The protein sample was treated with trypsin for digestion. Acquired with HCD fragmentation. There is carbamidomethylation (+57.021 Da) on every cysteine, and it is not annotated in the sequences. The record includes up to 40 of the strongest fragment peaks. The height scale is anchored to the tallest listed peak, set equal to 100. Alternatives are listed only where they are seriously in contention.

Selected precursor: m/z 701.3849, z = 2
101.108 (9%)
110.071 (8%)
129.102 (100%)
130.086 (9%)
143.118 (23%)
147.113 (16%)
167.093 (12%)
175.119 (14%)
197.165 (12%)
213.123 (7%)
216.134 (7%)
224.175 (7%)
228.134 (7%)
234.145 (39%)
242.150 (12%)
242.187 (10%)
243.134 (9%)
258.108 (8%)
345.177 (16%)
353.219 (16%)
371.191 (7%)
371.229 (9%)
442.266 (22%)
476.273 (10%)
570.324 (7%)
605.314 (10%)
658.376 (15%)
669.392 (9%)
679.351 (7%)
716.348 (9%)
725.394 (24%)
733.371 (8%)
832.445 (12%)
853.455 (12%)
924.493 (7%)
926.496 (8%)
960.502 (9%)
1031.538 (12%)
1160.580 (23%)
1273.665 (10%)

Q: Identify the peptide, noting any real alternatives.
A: KLEAQVQELQ[Deamidated]SK (prob. 99%)

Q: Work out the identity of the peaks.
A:
101.108 a1
129.102 y1-18
130.086 y1-17
147.113 y1
216.134 y2-18
224.175 b2-18
228.134 QV internal
234.145 y2
242.187 b2
243.134 LE internal
258.108 QE internal
345.177 y3-18
353.219 b3-18
371.191 QEL internal
371.229 b3
442.266 b4
476.273 y4
570.324 b5
605.314 y5
669.392 b6
716.348 y6-17
733.371 y6
832.445 y7
926.496 b8
960.502 y8
1031.538 y9
1160.580 y10
1273.665 y11

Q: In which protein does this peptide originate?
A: Myosin-11 (MYH11, P35749), residues 1256 to 1267.